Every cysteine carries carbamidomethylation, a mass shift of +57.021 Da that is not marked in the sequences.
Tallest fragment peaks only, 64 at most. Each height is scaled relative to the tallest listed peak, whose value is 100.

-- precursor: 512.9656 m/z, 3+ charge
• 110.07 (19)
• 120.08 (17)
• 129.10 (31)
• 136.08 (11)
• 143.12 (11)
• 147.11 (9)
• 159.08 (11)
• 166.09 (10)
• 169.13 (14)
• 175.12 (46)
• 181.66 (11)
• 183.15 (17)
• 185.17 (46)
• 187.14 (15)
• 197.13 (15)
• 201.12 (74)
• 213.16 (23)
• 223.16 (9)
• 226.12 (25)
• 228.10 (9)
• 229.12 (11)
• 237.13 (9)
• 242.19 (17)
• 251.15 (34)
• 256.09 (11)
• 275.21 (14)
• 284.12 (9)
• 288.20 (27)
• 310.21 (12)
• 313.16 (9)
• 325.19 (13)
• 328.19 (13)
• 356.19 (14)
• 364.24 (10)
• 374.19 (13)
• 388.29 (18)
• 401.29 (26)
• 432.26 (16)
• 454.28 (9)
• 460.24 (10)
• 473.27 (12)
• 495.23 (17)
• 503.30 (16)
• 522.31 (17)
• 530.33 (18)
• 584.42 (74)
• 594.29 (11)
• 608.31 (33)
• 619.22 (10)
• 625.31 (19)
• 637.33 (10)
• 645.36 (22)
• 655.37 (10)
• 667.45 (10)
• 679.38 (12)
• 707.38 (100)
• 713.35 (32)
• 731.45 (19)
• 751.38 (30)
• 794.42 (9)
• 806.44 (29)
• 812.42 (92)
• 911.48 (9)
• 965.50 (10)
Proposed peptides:
- IHLDEVVM(ox)PVLKK (near certain)
Elemental formula: C70H121N17O19S
Precursor error: +0.3 ppm
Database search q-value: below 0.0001
Source protein: Putative acyl-[acyl-carrier-protein] desaturase DesA1 (desA1, P9WNZ7)
Position in protein: 257-269
Organism: Mycobacterium tuberculosis
Neutral mass: 1535.875 Da
Fragment matches: 147.11 = y1, 275.21 = y2, 388.29 = y3, 584.42 = y5, 731.45 = y6, 251.15 = b2, 364.24 = b3, 608.31 = b5, 707.38 = b6, 806.44 = b7, 129.10 = y1-H2O, 667.45 = y6-CH4SO, 223.16 = a2, 679.38 = a6, 310.21 = internal PVL, 328.19 = internal EVV, 110.07 = H immonium
Probable co-eluting peptide: HVHVVTINDYLAR, charge 3, m/z 512.95; its peaks: 175.12 = y1, 237.13 = b2, 374.19 = b3, 473.27 = b4, 522.31 = y4, 637.33 = y5, 751.38 = y6, 965.50 = y8

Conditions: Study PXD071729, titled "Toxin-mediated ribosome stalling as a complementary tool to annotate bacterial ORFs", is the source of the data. Taxonomy: Mycobacterium tuberculosis H37Rv. enzyme=trypsin. The spectra were recorded on Orbitrap Eclipse.